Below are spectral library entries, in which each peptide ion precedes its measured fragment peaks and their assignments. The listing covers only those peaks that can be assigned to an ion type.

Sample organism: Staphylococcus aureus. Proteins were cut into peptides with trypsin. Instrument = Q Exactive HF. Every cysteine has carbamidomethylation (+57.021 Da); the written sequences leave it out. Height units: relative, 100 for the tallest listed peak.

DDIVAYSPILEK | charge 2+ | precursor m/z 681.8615
(1019.574 13) "y9";
(920.509 32) "y8";
(849.473 20) "y7";
(686.409 24) "y6";
(599.376 56) "y5";
(453.271 16) "int. PILE";
(443.215 9) "b4";
(411.260 9) "int. SPIL";
(389.239 39) "y3";
(344.145 63) "b3";
(324.228 18) "int. PIL";
(316.150 25) "a3";
(298.176 19) "int. SPI";
(276.156 17) "y2";
(258.145 16) "y2-H2O";
(231.061 53) "b2";
(203.066 19) "a2";
(147.113 29) "y1";
(136.076 100) "immonium Y";
(130.086 13) "y1-NH3";
(129.102 29) "y1-H2O";
(102.055 15) "immonium E"
Estimated confidence: 99%

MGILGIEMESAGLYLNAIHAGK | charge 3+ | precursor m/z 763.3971
(1443.756 20) "y14";
(1314.711 29) "y13";
(1156.651 46) "y11";
(1099.635 21) "y10";
(986.539 58) "y9";
(823.479 61) "y8";
(710.395 55) "y7";
(596.354 30) "y6";
(525.316 33) "y5";
(412.231 100) "y4";
(394.219 27) "y4-H2O";
(322.187 22) "int. AIH";
(302.154 71) "b3";
(300.155 34) "int. GIE";
(284.197 28) "int. GIL";
(275.172 33) "y3";
(257.162 21) "y3-H2O";
(204.135 25) "y2";
(189.070 73) "b2"
Estimated confidence: 99%

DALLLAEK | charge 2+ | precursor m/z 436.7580
(573.365 4) "y5";
(460.276 8) "y4";
(347.193 8) "y3";
(300.155 3) "b3";
(276.156 5) "y2";
(258.145 6) "y2-H2O";
(187.072 12) "b2";
(159.077 29) "a2";
(147.113 11) "y1";
(130.086 4) "y1-NH3";
(129.103 8) "y1-H2O";
(88.040 6) "a1";
(86.097 100) "immonium L/I"
Estimated confidence: 99%